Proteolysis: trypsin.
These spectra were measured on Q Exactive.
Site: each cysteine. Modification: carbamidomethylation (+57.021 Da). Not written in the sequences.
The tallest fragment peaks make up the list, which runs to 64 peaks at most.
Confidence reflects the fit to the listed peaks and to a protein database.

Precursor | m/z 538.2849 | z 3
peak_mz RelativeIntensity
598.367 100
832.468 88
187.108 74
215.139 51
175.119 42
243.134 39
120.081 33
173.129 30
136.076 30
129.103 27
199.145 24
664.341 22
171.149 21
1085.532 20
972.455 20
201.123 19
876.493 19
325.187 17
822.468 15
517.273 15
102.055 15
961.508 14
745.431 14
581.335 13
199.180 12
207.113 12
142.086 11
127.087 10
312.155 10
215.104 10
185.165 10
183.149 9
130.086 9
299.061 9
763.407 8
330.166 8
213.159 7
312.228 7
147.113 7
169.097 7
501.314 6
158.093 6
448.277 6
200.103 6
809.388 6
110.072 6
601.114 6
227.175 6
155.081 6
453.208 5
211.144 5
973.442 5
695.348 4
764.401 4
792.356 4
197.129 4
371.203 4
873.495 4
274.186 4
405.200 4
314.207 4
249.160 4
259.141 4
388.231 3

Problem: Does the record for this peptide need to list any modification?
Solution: Modifications to report: none.

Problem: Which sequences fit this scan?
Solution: DVSLILYNNKYDR - firm, 99%

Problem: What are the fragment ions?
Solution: 136.08 is immonium Y, 158.09 is y(1)-NH3, 175.12 is y(1), 187.11 is a(2), 215.10 is b(2), 314.21 is int(SLI), 405.20 is y(6)++, 453.21 is y(3), 695.35 is y(5), 792.36 is y(6)-NH3, 809.39 is y(6), 972.46 is y(7), 1085.53 is y(8)
Looks chimeric with: LESFPLNVR [z=2] - 243.13 is b(2), 274.19 is y(2), 330.17 is b(3), 388.23 is y(3), 501.31 is y(4), 598.37 is y(5), 745.43 is y(6), 832.47 is y(7), 961.51 is y(8)